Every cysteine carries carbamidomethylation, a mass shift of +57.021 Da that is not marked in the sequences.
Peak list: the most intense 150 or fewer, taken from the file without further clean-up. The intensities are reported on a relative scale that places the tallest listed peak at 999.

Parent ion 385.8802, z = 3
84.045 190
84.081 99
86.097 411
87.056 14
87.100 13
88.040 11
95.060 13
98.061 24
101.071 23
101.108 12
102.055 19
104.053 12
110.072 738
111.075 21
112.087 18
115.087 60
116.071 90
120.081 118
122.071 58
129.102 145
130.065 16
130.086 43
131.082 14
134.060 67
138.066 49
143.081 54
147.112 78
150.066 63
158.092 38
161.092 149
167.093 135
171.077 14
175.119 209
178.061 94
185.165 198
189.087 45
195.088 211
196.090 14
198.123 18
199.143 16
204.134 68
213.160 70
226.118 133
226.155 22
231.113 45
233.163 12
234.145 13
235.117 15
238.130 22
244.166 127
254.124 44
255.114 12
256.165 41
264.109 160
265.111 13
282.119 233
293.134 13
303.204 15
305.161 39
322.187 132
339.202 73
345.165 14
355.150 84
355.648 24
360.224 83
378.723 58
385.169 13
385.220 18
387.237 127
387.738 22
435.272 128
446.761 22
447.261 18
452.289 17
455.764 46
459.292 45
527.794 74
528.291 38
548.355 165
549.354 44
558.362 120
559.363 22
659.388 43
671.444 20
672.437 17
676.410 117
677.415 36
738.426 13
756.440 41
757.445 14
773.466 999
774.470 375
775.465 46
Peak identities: y1 at 175.119, y2 at 322.187, y3 at 435.272, y4 at 548.355, y5 at 676.410, y6 at 773.466, y7++ at 455.764, y9++ at 527.794, b2 at 189.087, y1-NH3 at 158.092, y2-NH3 at 305.161, y5-NH3 at 659.388, y6-NH3 at 756.440, y6-NH3++ at 378.723, b2-H2O at 171.077, a2 at 161.092, GH-CO internal at 167.093, GH internal at 195.088, PQ-CO internal at 198.123, PQ internal at 226.118, HP internal at 235.117, SGH-H2O internal at 264.109, SGH internal at 282.119, PQL internal at 339.202, PQLL internal at 452.289, Q-NH3 immonium at 84.045, L/I immonium at 86.097, Q immonium at 101.071, H immonium at 110.072, R-NH3 immonium at 112.087, F immonium at 120.081, L/I immonium iso1 at 87.100, H immonium iso1 at 111.075, GH internal iso1 at 196.090, SGH-H2O internal iso1 at 265.111, y9++ iso1 at 528.291, y4 iso1 at 549.354, y5 iso1 at 677.415, y6-NH3 iso1 at 757.445, y6 iso1 at 774.470
Proposed sequence: TSGHPQLLFR (0.99)
Chemical formula: C52H82N16O14 | Calculated mass: 1154.6196 Da | Share of listed intensity explained: 68% | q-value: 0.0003 | Species: Dreissena polymorpha | Precursor neutral mass: 1154.619 Da

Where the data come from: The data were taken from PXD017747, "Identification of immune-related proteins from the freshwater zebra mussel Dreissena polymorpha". This sample is of Dreissena polymorpha origin. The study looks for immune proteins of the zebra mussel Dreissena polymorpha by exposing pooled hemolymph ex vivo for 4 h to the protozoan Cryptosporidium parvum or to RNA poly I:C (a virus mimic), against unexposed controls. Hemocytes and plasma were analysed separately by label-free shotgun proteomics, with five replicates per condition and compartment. Enzyme used for proteolysis: trypsin. The data come from Q Exactive HF.